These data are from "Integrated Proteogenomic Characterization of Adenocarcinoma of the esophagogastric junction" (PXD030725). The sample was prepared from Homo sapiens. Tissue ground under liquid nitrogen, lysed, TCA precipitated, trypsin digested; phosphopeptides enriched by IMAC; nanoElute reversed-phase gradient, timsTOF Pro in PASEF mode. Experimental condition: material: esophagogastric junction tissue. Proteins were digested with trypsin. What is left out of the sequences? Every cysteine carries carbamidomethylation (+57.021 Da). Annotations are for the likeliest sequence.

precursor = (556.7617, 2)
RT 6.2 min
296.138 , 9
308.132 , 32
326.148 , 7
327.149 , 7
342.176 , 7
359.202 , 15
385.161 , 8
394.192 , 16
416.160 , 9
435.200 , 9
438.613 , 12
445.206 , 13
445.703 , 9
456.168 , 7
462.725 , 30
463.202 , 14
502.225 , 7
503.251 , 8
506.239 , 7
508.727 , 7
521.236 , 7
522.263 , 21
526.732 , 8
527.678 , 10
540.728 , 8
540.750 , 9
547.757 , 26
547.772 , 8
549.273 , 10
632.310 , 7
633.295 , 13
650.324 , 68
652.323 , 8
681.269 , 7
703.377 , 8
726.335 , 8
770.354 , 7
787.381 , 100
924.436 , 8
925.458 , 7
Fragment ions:
296.138  b5 2+
308.132  b3-H2O
326.148  b3
342.176  y3-NH3
359.202  y3
394.192  y6 2+
462.725  y7 2+
463.202  b4
506.239  y8 2+
522.263  y4
547.757  precursor-H2O 2+
632.310  y5-H2O
633.295  y5-NH3
650.324  y5
770.354  y6-NH3
787.381  y6
924.436  y7
Peptide call: TSHHQYPSR - firm
PTMs: none | Calculated monoisotopic mass: 1111.5159 Da | Mass error: -6.3 ppm | Backbone bonds with an ion: 6 of 8 | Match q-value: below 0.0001 | Protein match: Androgen-induced gene 1 protein (AIG1, Q9NVV5) | Neutral mass: 1111.509 Da | Order not fixed by the main ion series: P7-R9